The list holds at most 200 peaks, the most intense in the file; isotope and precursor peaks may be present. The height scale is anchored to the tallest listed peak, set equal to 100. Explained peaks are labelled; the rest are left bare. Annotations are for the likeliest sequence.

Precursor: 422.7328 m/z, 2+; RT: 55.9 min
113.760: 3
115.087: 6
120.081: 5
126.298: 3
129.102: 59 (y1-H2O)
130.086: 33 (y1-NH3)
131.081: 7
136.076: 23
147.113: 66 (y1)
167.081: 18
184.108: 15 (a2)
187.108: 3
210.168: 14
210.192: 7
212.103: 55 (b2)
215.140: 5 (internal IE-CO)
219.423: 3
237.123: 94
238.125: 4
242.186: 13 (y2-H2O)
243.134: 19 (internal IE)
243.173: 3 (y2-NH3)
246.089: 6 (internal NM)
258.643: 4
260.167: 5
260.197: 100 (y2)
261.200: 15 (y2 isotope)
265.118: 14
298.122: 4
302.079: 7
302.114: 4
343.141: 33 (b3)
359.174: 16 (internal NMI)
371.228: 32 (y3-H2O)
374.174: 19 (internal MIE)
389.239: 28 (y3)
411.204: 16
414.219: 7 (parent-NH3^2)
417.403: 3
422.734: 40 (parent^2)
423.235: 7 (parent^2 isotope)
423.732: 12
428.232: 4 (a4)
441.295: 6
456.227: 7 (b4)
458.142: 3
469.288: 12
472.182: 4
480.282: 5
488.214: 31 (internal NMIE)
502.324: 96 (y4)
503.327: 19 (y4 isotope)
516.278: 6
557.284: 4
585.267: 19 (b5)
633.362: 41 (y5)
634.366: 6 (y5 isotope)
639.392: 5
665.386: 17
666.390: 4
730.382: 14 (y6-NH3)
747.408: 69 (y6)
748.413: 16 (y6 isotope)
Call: PNMIEIK, confident, 99%
Modifications: none
Calculated monoisotopic mass: 843.4524 Da
Error: -1.6 ppm
Matched intensity: 73%
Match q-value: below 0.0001
Source protein: Glutamine ABC transporter ATP-binding protein (glnQ, A0A3Q8CKJ0)
Position in protein: 2-8

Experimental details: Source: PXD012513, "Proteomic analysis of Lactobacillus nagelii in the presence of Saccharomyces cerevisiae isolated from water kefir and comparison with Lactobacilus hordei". Recorded for this sample: organism: Liquorilactobacillus hordei; strain: TMW 1.1822; material: whole culture cells; treatment: none (single culture); time: 10 hour; medium: water kefir medium. Digested with trypsin. Measured on Q Exactive HF (HCD).